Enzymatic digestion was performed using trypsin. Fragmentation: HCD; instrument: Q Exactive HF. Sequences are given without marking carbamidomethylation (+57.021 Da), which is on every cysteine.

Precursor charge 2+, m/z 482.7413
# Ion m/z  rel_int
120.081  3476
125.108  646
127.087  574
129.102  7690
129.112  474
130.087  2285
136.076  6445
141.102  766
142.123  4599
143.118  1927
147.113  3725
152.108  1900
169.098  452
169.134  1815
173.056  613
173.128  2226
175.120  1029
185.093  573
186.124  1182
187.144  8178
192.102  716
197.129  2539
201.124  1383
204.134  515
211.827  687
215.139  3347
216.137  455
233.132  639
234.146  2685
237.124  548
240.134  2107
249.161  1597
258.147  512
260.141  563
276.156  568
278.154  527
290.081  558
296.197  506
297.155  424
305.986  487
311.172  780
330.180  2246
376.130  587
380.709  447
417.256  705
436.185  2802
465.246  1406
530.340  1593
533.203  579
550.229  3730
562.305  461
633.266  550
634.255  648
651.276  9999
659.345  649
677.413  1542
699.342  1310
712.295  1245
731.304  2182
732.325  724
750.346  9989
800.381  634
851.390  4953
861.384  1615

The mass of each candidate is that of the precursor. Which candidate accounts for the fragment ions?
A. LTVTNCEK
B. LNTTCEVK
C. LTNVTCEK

A = LTVTNCEK. Count of matched b and y ions: 8 for A, 2 for B and 6 for C.

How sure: 0.99
Identified fragments: {"129.102": "y(1)-H2O", "130.087": "y(1)-NH3", "147.113": "y(1)", "173.128": "internal TV-CO", "187.144": "a(2)", "197.129": "b(2)-H2O", "201.124": "internal TV", "215.139": "b(2)", "258.147": "y(2)-H2O", "276.156": "y(2)", "290.081": "internal CE", "296.197": "b(3)-H2O", "376.130": "internal TNC", "436.185": "y(3)", "533.203": "y(4)-NH3", "550.229": "y(4)", "633.266": "y(5)-H2O", "634.255": "y(5)-NH3", "651.276": "y(5)", "750.346": "y(6)", "851.390": "y(7)"}